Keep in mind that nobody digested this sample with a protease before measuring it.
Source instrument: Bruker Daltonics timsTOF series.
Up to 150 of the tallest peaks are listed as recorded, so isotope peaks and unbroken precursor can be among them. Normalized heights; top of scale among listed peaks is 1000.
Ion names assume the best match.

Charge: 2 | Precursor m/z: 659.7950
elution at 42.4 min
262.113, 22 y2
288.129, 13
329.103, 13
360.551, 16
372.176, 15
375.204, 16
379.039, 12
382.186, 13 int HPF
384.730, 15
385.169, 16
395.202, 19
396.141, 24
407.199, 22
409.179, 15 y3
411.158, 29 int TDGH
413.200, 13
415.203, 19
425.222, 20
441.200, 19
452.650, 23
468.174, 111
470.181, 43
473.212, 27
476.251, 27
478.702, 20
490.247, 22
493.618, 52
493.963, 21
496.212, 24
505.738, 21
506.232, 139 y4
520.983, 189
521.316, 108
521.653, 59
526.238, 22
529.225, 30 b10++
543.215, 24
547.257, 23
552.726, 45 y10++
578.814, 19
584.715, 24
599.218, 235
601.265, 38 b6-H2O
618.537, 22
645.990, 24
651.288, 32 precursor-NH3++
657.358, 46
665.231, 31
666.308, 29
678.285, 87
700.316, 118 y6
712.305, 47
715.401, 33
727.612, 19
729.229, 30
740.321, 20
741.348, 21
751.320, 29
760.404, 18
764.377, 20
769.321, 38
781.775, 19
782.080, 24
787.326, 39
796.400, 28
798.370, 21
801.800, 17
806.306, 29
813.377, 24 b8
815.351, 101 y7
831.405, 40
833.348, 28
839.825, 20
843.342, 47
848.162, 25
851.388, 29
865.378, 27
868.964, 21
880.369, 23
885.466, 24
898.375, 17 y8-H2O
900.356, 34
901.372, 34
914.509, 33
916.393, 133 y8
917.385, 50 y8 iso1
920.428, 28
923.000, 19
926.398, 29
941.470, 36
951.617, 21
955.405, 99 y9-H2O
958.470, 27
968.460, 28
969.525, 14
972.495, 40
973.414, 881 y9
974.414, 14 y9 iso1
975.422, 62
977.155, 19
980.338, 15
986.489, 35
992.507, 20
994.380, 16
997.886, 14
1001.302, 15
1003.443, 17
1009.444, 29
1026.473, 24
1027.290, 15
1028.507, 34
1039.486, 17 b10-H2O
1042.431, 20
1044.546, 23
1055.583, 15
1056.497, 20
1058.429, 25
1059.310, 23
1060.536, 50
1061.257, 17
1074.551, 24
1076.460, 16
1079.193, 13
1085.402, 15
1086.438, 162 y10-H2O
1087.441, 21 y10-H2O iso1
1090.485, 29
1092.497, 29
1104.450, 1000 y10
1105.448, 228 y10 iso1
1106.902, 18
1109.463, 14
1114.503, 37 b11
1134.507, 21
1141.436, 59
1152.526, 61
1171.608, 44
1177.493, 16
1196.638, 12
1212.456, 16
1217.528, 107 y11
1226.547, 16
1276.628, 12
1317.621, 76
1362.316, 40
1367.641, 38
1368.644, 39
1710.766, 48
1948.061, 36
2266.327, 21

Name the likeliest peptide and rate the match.
TLMGTDGHPFGW - confident, 99%

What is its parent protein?
Glutamine synthetase (GLUL, P15104), residues 138 to 149.